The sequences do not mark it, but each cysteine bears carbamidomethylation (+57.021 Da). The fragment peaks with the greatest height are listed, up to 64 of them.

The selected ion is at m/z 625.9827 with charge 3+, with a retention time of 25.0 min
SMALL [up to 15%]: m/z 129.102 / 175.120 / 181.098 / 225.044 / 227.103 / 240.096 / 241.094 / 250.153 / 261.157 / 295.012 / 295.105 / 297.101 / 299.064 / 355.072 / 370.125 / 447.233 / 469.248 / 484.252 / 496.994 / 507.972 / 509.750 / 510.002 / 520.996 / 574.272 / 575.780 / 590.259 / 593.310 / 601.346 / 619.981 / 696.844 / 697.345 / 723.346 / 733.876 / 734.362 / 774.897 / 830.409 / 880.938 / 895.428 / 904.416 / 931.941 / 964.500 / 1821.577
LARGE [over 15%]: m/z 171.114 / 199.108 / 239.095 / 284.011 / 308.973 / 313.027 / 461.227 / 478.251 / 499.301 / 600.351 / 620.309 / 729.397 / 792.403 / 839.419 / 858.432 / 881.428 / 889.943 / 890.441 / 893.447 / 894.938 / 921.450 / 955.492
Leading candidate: PTERPPNEPEETPVQR
How sure: firm
Modifications: none; Molecular formula: C79H126N24O29; Precursor error: +7.5 ppm; Bond coverage: 11 of 15; Protein: Acylglycerol kinase, mitochondrial (AGK, Q53H12); Position in protein: 257-272; Order not fixed by the main ion series: P5-N7, P13-Q15
Fragment ions:
  175.12 y1 +R
  499.30 y4 +PVQ
  250.15 y4 2+
  600.35 y5 +T
  729.40 y6 +E
  858.43 y7 +E
  955.49 y8 +P
  478.25 y8 2+
  696.84 y12 2+
  774.90 y13 2+ +R
  839.42 y14 2+ +E
  889.94 y15 2+ +T
  199.11 b2 +PT
  484.25 b4 +ER
  792.40 b7 +PPN
  921.45 b8 +E
  461.23 b8 2+
  509.75 b9 2+ +P
  574.27 b10 2+ +E
  469.25 y8-H2O 2+
  830.41 y14-H2O 2+
  880.94 y15-H2O 2+
  881.43 y15-NH3 2+
  181.10 b2-H2O
  904.42 b8-NH3
  171.11 a2
  893.45 a8
  619.98 prec-H2O 3+
  620.31 prec-NH3 3+
  227.10 internal EP
  697.35 y12 2+ 13C
  890.44 y15 2+ 13C

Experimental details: Organism(s): Homo sapiens. Fragment ions were generated by HCD.